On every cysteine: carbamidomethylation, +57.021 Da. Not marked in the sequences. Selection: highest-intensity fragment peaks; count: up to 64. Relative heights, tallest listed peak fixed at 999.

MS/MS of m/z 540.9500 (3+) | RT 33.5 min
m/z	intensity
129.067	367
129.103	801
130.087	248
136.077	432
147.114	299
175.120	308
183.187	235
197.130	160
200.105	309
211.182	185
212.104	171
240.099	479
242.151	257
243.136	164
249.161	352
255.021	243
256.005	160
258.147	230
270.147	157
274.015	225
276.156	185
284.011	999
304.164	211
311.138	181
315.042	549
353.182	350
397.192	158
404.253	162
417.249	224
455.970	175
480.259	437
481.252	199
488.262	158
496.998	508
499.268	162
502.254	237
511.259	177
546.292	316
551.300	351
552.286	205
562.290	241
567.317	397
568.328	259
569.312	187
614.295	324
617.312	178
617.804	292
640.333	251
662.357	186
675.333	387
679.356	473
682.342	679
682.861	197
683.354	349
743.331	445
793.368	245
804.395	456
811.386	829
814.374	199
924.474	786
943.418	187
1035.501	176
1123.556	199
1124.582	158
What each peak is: 147.114 y(1) | 276.156 y(2) | 404.253 y(3) | 567.317 y(4) | 682.342 y(5) | 811.386 y(6) | 924.474 y(7) | 562.290 y(9)++ | 682.861 y(11)++ | 569.312 b(5) | 129.103 y(1)-H2O | 130.087 y(1)-NH3 | 258.147 y(2)-H2O | 397.192 y(6)-H2O++ | 1035.501 y(8)-NH3 | 617.312 y(10)-H2O++ | 617.804 y(10)-NH3++ | 240.099 b(2)-NH3 | 353.182 b(3)-NH3 | 480.259 b(4)-H2O | 551.300 b(5)-H2O | 552.286 b(5)-NH3 | 679.356 b(6)-H2O | 200.105 int. QA | 242.151 int. QL | 243.136 int. LE | 136.077 imm Y
Top hit: QQLQAQLEDYKEK (confident)
Organism: Homo sapiens; Measured neutral mass: 1619.828 Da; Residues whose order the peaks leave open: L3-Q4

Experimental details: The sample was obtained from Homo sapiens. Ions fragmented via HCD.